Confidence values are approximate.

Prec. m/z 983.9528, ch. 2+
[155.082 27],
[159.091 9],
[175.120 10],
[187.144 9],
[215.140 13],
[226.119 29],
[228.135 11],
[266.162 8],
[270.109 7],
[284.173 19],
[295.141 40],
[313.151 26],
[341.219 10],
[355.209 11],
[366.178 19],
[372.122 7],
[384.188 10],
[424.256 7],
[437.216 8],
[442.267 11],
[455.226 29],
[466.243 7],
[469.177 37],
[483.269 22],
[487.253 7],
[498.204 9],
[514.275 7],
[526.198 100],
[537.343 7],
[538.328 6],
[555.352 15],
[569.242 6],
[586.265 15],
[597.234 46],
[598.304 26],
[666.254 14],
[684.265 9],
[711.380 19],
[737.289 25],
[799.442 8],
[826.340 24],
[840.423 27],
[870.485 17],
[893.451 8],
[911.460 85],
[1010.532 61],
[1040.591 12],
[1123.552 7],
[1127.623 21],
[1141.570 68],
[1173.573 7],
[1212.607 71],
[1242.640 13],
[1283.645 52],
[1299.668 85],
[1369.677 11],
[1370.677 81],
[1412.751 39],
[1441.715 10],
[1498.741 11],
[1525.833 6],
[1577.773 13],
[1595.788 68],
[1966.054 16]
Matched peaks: int. PG (155.082) | int. PGA (226.119) | y_2-H2O (266.162) | int. DPG (270.109) | y_2 (284.173) | int. PGAS (313.151) | y_3 (355.209) | b_3 (372.122) | int. PGASA (384.188) | int. PGASAA (455.226) | y_4-NH3 (466.243) | b_4 (469.177) | y_4 (483.269) | a_5 (498.204) | b_5 (526.198) | a_6 (569.242) | b_6 (597.234) | b_7-H2O (666.254) | b_7 (684.265) | y_6 (711.380) | b_8-H2O (737.289) | b_9 (826.340) | y_7 (840.423) | y_8-H2O (893.451) | y_8 (911.460) | y_9 (1010.532) | y_10-H2O (1123.552) | y_10 (1141.570) | y_11 (1212.607) | y_12 (1283.645) | y_13 (1370.677) | y_14 (1441.715) | y_15 (1498.741) | y_16-H2O (1577.773) | y_16 (1595.788)
Candidate sequences:
1. C(+39.99)LDPGASAAMVAEIDQAHK - more likely than not, 70%
Neutral mass: 1965.891 Da

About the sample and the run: Sampled organism(s): Streptomyces rimosus subsp. rimosus. The sample: material: cells. Cleavage enzyme: trypsin. MS instrument: Q Exactive HF. Multiply charged fragments may be listed at their singly charged m/z, since the data were charge-deconvoluted.